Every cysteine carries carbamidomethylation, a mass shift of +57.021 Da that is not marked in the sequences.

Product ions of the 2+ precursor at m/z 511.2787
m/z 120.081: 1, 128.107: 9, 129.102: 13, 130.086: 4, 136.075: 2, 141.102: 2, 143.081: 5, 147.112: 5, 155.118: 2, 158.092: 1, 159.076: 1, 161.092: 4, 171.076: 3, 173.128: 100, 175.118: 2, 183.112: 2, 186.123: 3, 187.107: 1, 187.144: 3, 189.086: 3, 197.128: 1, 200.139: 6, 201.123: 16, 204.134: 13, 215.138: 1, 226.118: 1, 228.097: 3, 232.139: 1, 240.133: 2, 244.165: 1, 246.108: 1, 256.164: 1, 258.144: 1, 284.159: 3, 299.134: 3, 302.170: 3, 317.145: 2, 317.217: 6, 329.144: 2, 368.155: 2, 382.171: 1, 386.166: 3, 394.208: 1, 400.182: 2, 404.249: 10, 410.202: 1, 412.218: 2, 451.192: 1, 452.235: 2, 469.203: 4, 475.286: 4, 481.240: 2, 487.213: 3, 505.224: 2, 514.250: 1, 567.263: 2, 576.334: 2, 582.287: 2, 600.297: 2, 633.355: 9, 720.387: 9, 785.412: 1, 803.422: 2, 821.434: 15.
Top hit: SITSGTASIGK
Reliability: 99%
Modifications: none | Elemental formula: C42H76N12O17 | Calculated mass: 1020.5451 Da | Explained intensity: 78% | From protein: Conserved hypothetical (Monoheme) protein (KSMBR1_1462, Q1PZF0) | Position in protein: 95-105 | Organism: Kuenenia stuttgartiensis | Precursor neutral mass: 1020.543 Da
Labelled peaks:
m/z 120.081: 1 (unknown), 128.107: 9 (unknown), 129.102: 13 (y1-H2O), 130.086: 4 (y1-NH3), 136.075: 2 (unknown), 141.102: 2 (unknown), 143.081: 5 (unknown), 147.112: 5 (y1), 155.118: 2 (unknown), 158.092: 1 (unknown), 159.076: 1 (internal GT), 161.092: 4 (internal TS-CO), 171.076: 3 (internal TS-H2O), 173.128: 100 (a2), 175.118: 2 (unknown), 183.112: 2 (b2-H2O), 186.123: 3 (y2-H2O), 187.107: 1 (y2-NH3), 187.144: 3 (internal IT-CO), 189.086: 3 (internal TS), 197.128: 1 (internal IT-H2O), 200.139: 6 (unknown), 201.123: 16 (b2), 204.134: 13 (y2), 215.138: 1 (internal IT), 226.118: 1 (unknown), 228.097: 3 (internal TSG-H2O), 232.139: 1 (unknown), 240.133: 2 (internal SIG-H2O), 244.165: 1 (unknown), 246.108: 1 (internal TSG), 256.164: 1 (unknown), 258.144: 1 (internal SIG), 284.159: 3 (b3-H2O), 299.134: 3 (unknown), 302.170: 3 (b3), 317.145: 2 (internal SGTA), 317.217: 6 (y3), 329.144: 2 (unknown), 368.155: 2 (unknown), 382.171: 1 (unknown), 386.166: 3 (unknown), 394.208: 1 (unknown), 400.182: 2 (unknown), 404.249: 10 (y4), 410.202: 1 (unknown), 412.218: 2 (unknown), 451.192: 1 (unknown), 452.235: 2 (unknown), 469.203: 4 (unknown), 475.286: 4 (y5), 481.240: 2 (unknown), 487.213: 3 (unknown), 505.224: 2 (unknown), 514.250: 1 (unknown), 567.263: 2 (unknown), 576.334: 2 (y6), 582.287: 2 (unknown), 600.297: 2 (b7-H2O), 633.355: 9 (y7), 720.387: 9 (y8), 785.412: 1 (unknown), 803.422: 2 (y9-H2O), 821.434: 15 (y9).

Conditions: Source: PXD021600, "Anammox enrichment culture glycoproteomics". Species in the dataset: Candidatus Kuenenia stuttgartensis and Candidatus Brocadia sapporoensis. Bead-beating lysis, TCA precipitation, reduction/alkylation, trypsin digestion, HLB desalting, optional ZIC glycopeptide enrichment or in-gel digestion; nanoLC C18 on Q Exactive Plus, DDA top10 (MS2 17K or 140K resolution). Conditions of this sample: material: enrichment culture biomass. The proteins had been digested by trypsin. Which fragmentation method? HCD.